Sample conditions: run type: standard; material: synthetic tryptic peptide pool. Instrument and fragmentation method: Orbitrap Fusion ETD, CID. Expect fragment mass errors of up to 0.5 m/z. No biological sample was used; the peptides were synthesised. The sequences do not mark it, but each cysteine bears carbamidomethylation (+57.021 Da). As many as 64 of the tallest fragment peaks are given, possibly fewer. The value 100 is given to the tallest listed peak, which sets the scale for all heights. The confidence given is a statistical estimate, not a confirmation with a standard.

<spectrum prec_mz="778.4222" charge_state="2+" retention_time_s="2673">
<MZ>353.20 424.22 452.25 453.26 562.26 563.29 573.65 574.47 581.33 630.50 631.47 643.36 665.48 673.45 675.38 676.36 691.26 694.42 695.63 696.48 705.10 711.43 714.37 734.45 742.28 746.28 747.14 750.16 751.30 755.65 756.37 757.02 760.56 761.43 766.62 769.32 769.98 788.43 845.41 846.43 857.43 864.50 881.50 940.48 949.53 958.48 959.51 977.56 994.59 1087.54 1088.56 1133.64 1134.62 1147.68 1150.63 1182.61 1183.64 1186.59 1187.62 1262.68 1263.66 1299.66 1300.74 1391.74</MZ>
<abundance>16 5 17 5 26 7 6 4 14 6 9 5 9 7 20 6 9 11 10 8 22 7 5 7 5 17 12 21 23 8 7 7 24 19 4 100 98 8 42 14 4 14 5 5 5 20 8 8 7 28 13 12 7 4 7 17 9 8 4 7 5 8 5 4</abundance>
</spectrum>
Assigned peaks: 353.20 = b3-NH3, 452.25 = b4-NH3, 453.26 = b4-NH3 13C, 562.26 = y4, 563.29 = y4 13C, 581.33 = b5-NH3, 675.38 = y5, 676.36 = y5 13C, 694.42 = b6-NH3, 705.10 = b12++, 711.43 = b6, 714.37 = y12++, 751.30 = b7-NH3, 769.32 = precursor-H2O++, 788.43 = y6, 845.41 = y7, 846.43 = y7 13C, 864.50 = b8-NH3, 881.50 = b8, 940.48 = y8-H2O, 958.48 = y8, 959.51 = y8 13C, 977.56 = b9-NH3, 994.59 = b9, 1087.54 = y9, 1088.56 = y9 13C, 1133.64 = b10-NH3, 1134.62 = b10-NH3 13C, 1150.63 = b10, 1186.59 = y10, 1187.62 = y10 13C, 1262.68 = b11-NH3, 1263.66 = b11-NH3 13C, 1299.66 = y11, 1300.74 = y11 13C, 1391.74 = b12-NH3
Putative peptide: QQLVELGLLREEE, probability 99%
Modifications: none
Calculated monoisotopic mass: 1554.8253 Da
Precursor mass error: +2.9 ppm
Explained intensity: 60%
Cleavages seen: 11 of 12
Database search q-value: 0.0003